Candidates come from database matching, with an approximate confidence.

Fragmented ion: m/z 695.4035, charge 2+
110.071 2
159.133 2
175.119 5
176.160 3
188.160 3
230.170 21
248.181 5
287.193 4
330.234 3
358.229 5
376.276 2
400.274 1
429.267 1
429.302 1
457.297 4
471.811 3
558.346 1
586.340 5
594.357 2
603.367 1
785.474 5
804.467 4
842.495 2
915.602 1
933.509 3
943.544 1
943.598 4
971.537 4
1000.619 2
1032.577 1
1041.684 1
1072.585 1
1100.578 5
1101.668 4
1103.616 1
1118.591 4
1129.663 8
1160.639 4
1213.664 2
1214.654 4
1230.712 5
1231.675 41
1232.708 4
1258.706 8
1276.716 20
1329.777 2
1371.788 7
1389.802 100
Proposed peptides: {"[+229.1629]-GAVEK[+229.1629]GEEL": 0.99}
Molecular formula: C55[13C]8H106N12[15N]2O20
Matched intensity: 57%
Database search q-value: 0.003
From protein: 14-3-3 protein sigma (SFN, P31947)
Location: 28-36
Species: Homo sapiens
Neutral mass: 1388.792 Da
Cleavage: one end was not made by the enzyme
Ions assigned:
230.170 → intact tag
287.193 → b1
330.234 → a2
358.229 → b2
429.302 → a3
457.297 → b3
558.346 → a4
586.340 → b4
804.467 → y5
915.602 → a5
933.509 → y6
943.598 → b5
1000.619 → b6
1032.577 → y7
1101.668 → a7
1103.616 → y8
1129.663 → b7
1230.712 → a8
1258.706 → b8
1389.802 → precursor

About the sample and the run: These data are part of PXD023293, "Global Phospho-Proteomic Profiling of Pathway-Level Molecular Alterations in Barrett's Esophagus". Sample from Homo sapiens. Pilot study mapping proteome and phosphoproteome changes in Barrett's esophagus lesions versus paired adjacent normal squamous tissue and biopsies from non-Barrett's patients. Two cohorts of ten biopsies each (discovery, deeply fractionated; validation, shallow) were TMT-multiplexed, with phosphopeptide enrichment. Recorded for this sample: material: esophageal biopsy; multiplexed: Barrett's esophagus, paired adjacent normal and non-Barrett's control biopsies. Peptides were generated by digestion with trypsin. Acquisition instrument: Q Exactive HF-X. The peak lists were processed by MaxQuant, which moves fragments of known charge to their 1+ m/z.